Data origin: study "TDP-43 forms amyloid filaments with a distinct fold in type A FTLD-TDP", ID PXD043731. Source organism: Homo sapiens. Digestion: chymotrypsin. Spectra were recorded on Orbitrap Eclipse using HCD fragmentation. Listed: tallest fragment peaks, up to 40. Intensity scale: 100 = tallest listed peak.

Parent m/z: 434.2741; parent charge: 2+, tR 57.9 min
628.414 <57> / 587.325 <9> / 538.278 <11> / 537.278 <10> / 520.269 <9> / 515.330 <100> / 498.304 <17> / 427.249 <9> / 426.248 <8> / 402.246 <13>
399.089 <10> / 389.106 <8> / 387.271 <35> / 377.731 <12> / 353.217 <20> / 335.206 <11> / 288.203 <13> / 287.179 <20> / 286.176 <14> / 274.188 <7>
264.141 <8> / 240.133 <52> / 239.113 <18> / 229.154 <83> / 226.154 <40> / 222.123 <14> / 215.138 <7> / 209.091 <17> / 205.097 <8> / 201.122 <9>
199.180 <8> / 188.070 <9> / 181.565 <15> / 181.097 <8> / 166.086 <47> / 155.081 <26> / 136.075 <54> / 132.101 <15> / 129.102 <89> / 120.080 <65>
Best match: [Gln->pyro-Glu]-QKIQVRL (0.99)
Calculated monoisotopic mass: 866.5338 Da
Explained intensity: 34%
Source protein: Small ribosomal subunit protein eS7 (RPS7, P62081)
Location: 73-79
Protein's organism: Homo sapiens
Neutral mass: 866.534 Da
Peaks accounted for: 132.101 (y1) | 222.123 (b2-H2O) | 240.133 (b2) | 288.203 (y2) | 335.206 (b3-H2O) | 353.217 (b3) | 387.271 (y3) | 498.304 (y4-NH3) | 515.330 (y4) | 628.414 (y5)